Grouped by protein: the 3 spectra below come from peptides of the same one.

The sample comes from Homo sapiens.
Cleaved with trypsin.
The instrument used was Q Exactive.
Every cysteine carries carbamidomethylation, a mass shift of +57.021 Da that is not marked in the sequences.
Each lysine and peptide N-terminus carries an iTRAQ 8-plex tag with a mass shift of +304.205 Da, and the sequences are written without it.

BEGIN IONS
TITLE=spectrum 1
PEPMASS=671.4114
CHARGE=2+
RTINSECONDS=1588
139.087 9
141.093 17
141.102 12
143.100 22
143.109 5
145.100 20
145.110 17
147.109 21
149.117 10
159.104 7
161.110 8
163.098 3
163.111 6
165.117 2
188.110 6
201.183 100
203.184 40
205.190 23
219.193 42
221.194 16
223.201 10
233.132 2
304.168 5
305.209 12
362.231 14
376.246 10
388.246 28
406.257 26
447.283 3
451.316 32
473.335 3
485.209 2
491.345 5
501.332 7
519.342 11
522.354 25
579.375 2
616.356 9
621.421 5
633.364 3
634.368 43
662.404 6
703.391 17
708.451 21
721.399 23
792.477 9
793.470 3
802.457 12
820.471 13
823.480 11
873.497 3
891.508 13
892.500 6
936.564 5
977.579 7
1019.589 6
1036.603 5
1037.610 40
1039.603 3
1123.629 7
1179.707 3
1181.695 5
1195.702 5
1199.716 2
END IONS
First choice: TLDSVAK (confident)
Peak annotations: 305.209 tag ion | 406.257 b_1+ | 451.316 y_1+ | 491.345 a_2+ | 501.332 b_2-H2O+ | 519.342 b_2+ | 522.354 y_2+ | 616.356 b_3-H2O+ | 621.421 y_3+ | 634.368 b_3+ | 662.404 precursor-H2O++ | 703.391 b_4-H2O+ | 708.451 y_4+ | 721.399 b_4+ | 792.477 a_5+ | 802.457 b_5-H2O+ | 820.471 b_5+ | 823.480 y_5+ | 873.497 b_6-H2O+ | 891.508 b_6+ | 936.564 y_6+

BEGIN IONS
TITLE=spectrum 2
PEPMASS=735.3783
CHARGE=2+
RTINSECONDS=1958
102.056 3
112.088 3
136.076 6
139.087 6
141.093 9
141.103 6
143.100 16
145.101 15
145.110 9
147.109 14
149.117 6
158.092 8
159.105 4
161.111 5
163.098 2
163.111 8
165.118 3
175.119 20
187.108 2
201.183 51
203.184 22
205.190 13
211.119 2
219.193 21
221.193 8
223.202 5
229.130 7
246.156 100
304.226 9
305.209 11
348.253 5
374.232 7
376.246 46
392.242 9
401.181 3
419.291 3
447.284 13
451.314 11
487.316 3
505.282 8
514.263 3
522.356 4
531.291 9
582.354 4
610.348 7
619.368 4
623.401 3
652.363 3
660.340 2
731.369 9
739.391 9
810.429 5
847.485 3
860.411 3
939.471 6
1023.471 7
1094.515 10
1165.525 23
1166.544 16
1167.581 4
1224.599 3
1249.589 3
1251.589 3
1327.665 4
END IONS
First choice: AAYEAELGDAR (confident)
Peak annotations: 102.056 imm E | 112.088 imm R-NH3 | 136.076 imm Y | 158.092 y_1-NH3+ | 175.119 y_1+ | 229.130 y_2-NH3+ | 246.156 y_2+ | 348.253 a_1+ | 376.246 b_1+ | 401.181 y_4-NH3+ | 419.291 a_2+ | 447.284 b_2+ | 514.263 y_5-NH3+ | 531.291 y_5+ | 582.354 a_3+ | 610.348 b_3+ | 660.340 y_6+ | 731.369 y_7+ | 739.391 b_4+ | 810.429 b_5+ | 860.411 y_8+ | 939.471 b_6+ | 1023.471 y_9+ | 1094.515 y_10+ | 1224.599 b_9+

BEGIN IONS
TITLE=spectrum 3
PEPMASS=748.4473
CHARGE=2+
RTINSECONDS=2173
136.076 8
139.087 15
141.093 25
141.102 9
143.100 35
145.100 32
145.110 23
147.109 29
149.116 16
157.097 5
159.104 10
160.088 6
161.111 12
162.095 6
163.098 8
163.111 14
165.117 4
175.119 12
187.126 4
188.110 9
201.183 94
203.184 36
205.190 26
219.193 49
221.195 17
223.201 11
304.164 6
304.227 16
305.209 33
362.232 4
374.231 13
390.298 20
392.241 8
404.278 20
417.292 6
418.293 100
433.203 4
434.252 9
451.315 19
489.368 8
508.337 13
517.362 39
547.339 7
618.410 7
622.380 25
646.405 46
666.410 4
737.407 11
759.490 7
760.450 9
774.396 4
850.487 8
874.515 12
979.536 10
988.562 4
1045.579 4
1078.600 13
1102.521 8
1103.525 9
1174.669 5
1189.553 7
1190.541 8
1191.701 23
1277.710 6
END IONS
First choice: LVEIDNGK (confident)
Peak annotations: 305.209 tag ion | 390.298 a_1+ | 418.293 b_1+ | 451.315 y_1+ | 489.368 a_2+ | 508.337 y_2+ | 517.362 b_2+ | 618.410 a_3+ | 622.380 y_3+ | 646.405 b_3+ | 737.407 y_4+ | 759.490 b_4+ | 850.487 y_5+ | 874.515 b_5+ | 979.536 y_6+ | 988.562 b_6+ | 1045.579 b_7+ | 1078.600 y_7+

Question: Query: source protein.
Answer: Prelamin-A/C (LMNA, P02545).

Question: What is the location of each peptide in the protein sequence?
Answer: AAYEAELGDAR (79-89), TLDSVAK (91-97), LVEIDNGK (226-233).

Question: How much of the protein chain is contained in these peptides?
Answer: Out of 664 residues, 26; that is 4%.